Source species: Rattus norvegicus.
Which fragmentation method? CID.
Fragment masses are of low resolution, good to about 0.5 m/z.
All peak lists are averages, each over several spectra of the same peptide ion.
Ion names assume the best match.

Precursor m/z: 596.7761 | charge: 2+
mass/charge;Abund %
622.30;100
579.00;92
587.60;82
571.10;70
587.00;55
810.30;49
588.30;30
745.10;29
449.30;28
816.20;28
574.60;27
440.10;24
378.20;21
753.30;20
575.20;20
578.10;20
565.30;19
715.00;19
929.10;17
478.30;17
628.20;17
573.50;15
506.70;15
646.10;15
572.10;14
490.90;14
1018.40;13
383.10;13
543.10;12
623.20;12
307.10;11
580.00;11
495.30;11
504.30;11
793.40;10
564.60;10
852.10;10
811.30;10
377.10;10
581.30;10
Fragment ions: 377.10 = y3 +MAR, 478.30 = y4 +T, 565.30 = y5 +S, 622.30 = y6 +G, 753.30 = y7 +M, 810.30 = y8 +G, 490.90 = y10^2+ +GL, 383.10 = b4, 440.10 = b5 +G, 571.10 = b6 +M, 628.20 = b7 +G, 816.20 = b9 +ST, 1018.40 = b11 +MA, 587.60 = p-H2O^2+, 572.10 = b6 isotope, 623.20 = y6 isotope, 811.30 = y8 isotope
Putative peptide: Q[-17.0265]TGLGMGSTMAR
P(correct): 99%
Could also be: none close
PTMs: cyclisation to pyroglutamate on Q1
Formula: C47H81N15O17S2
Protein match: Solute carrier family 22 member 6 (Slc22a6, O35956)
Protein's organism: Rattus norvegicus
Stretches of unproven order: Q1-T2, G3-L4, M10-A11